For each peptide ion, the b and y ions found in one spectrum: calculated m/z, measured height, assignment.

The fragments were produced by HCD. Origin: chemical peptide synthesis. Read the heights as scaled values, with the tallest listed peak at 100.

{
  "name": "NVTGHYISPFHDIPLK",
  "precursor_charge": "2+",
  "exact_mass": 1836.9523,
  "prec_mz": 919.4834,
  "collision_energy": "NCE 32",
  "msms": [[147.1128, 24, "y1+"], [214.1186, 14, "b2+"], [260.1969, 15, "y2+"], [357.2496, 100, "y3+"], [470.3337, 25, "y4+"], [509.2467, 21, "b5+"], [672.3100, 36, "b6+"], [684.8202, 55, "b12++"], [722.4196, 10, "y6+"], [733.8932, 9, "y12++"], [741.3622, 12, "b13++"], [785.3940, 27, "b7+"], [789.8886, 8, "b14++"], [872.4261, 17, "b8+"], [966.5407, 16, "y8+"], [1053.5728, 37, "y9+"], [1166.6569, 24, "y10+"], [1329.7201, 19, "y11+"], [1368.6332, 41, "b12+"], [1481.7172, 19, "b13+"], [1523.8005, 6, "y13+"]]
}

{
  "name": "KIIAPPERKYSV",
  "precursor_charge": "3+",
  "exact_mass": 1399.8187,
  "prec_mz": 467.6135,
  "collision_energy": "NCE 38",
  "msms": [[118.0863, 7, "y1+"], [205.1183, 7, "y2+"], [242.1863, 5, "b2+"], [426.3075, 7, "b4+"], [439.7402, 29, "y7++"], [488.2665, 67, "y8++"], [523.7851, 5, "y9++"], [652.3777, 7, "y5+"], [781.4203, 11, "y6+"], [878.4730, 100, "y7+"], [975.5258, 60, "y8+"], [1046.5629, 25, "y9+"], [1159.6470, 5, "y10+"]]
}

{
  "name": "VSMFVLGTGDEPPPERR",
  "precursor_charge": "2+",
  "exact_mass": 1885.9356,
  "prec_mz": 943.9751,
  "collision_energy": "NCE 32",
  "msms": [[175.1190, 35, "y1+"], [187.1077, 4, "b2+"], [318.1482, 9, "b3+"], [331.2201, 34, "y2+"], [465.2166, 44, "b4+"], [564.2850, 17, "b5+"], [677.3691, 5, "b6+"], [734.3906, 39, "b7+"], [751.4210, 100, "y6+"], [880.4636, 49, "y7+"], [1007.4866, 8, "b10+"], [1210.5811, 8, "y11+"]]
}

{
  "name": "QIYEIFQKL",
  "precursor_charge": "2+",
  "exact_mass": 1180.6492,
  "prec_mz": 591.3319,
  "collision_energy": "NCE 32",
  "msms": [[132.1019, 6, "y1+"], [242.1499, 28, "b2+"], [260.1969, 100, "y2+"], [388.2554, 21, "y3+"], [405.2133, 7, "b3+"], [470.7606, 4, "y7++"], [525.7845, 14, "b8++"], [534.2559, 12, "b4+"], [535.3239, 61, "y4+"], [647.3399, 6, "b5+"], [648.4079, 47, "y5+"], [777.4505, 29, "y6+"], [794.4083, 4, "b6+"], [940.5139, 55, "y7+"], [1053.5979, 3, "y8+"]]
}

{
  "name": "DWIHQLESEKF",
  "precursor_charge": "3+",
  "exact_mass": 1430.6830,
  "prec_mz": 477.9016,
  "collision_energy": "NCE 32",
  "msms": [[166.0863, 64, "y1+"], [255.6316, 4, "y4++"], [294.1812, 73, "y2+"], [302.1135, 59, "b2+"], [340.6612, 6, "b5++"], [423.2238, 7, "y3+"], [509.2536, 100, "y8++"], [510.2558, 60, "y4+"], [552.2565, 18, "b4+"], [565.7957, 74, "y9++"], [639.2985, 30, "y5+"], [658.8353, 3, "y10++"], [680.3151, 27, "b5+"], [752.3825, 21, "y6+"], [793.3992, 11, "b6+"], [880.4411, 42, "y7+"], [1017.5000, 5, "y8+"]]
}

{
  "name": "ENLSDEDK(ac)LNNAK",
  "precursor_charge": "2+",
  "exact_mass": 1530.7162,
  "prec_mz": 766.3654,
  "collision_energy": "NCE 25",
  "msms": [[147.1128, 8, "y1+"], [218.1499, 14, "y2+"], [244.0928, 49, "b2+"], [332.1928, 16, "y3+"], [357.1768, 19, "b3+"], [444.2089, 7, "b4+"], [446.2358, 45, "y4+"], [544.7646, 3, "y9++"], [559.2358, 3, "b5+"], [559.3198, 29, "y5+"], [588.2806, 9, "y10++"], [644.8226, 30, "y11++"], [688.2784, 3, "b6+"], [701.8441, 3, "y12++"], [729.4254, 21, "y6+"], [803.3054, 3, "b7+"], [844.4523, 37, "y7+"], [973.4949, 30, "y8+"], [1086.4950, 5, "b9+"], [1088.5219, 55, "y9+"], [1175.5538, 100, "y10+"], [1200.5378, 2, "b10+"], [1288.6379, 23, "y11+"], [1385.6179, 3, "b12+"]]
}

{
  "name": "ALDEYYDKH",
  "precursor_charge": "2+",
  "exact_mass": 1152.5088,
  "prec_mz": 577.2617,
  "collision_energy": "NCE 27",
  "msms": [[156.0768, 57, "y1+"], [185.1284, 53, "b2+"], [284.1717, 26, "y2+"], [300.1554, 37, "b3+"], [363.1663, 5, "y5++"], [399.1987, 16, "y3+"], [427.6876, 11, "y6++"], [429.1980, 17, "b4+"], [485.2010, 68, "y7++"], [541.7431, 45, "y8++"], [562.2620, 37, "y4+"], [592.2613, 8, "b5+"], [725.3253, 42, "y5+"], [755.3246, 2, "b6+"], [854.3679, 26, "y6+"], [870.3516, 4, "b7+"], [969.3948, 100, "y7+"], [998.4465, 2, "b8+"], [1082.4789, 2, "y8+"]]
}

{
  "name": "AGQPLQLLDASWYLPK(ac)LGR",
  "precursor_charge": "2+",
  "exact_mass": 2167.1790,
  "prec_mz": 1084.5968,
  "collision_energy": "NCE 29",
  "msms": [[175.1190, 4, "y1+"], [232.1404, 16, "y2+"], [257.1244, 11, "b3+"], [345.2245, 6, "y3+"], [354.1772, 6, "b4+"], [467.2613, 12, "b5+"], [515.3300, 3, "y4+"], [595.3198, 13, "b6+"], [612.3828, 100, "y5+"], [708.4039, 15, "b7+"], [725.4669, 25, "y6+"], [821.4880, 9, "b8+"], [888.5302, 28, "y7+"], [936.5149, 3, "b9+"], [956.5382, 6, "y16++"], [1007.5520, 6, "b10+"], [1074.6095, 22, "y8+"], [1094.5841, 2, "b11+"], [1161.6415, 34, "y9+"], [1232.6786, 27, "y10+"], [1347.7056, 39, "y11+"], [1443.7267, 2, "b13+"], [1460.7897, 33, "y12+"], [1556.8108, 2, "b14+"], [1573.8737, 18, "y13+"], [1701.9323, 6, "y14+"], [1912.0691, 1, "y16+"]]
}

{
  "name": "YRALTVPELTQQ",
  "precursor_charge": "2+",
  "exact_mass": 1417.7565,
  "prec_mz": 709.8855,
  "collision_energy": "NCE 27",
  "msms": [[147.0764, 55, "y1+"], [275.1350, 17, "y2+"], [376.1827, 12, "y3+"], [465.7558, 5, "b8++"], [489.2667, 5, "y4+"], [504.2929, 2, "b4+"], [522.2979, 5, "b9++"], [572.8217, 10, "b10++"], [605.3406, 10, "b5+"], [628.3539, 5, "y11++"], [636.8510, 2, "b11++"], [704.4090, 100, "b6+"], [715.3621, 60, "y6+"], [814.4305, 5, "y7+"], [930.5043, 24, "b8+"], [1043.5884, 26, "b9+"], [1144.6361, 21, "b10+"], [1272.6947, 14, "b11+"]]
}

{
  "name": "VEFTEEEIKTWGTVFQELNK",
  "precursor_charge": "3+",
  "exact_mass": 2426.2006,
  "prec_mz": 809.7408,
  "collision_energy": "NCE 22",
  "msms": [[229.1183, 64, "b2+"], [606.2770, 7, "b5+"], [631.3409, 7, "y5+"], [725.8881, 7, "y12++"], [778.4094, 43, "y6+"], [782.4301, 36, "y13++"], [877.4778, 14, "y7+"], [911.4727, 29, "y15++"], [975.9940, 29, "y16++"], [977.4462, 14, "b8+"], [1026.5178, 36, "y17++"], [1035.5470, 29, "y9+"], [1100.0520, 100, "y18++"], [1164.5734, 14, "y19++"]]
}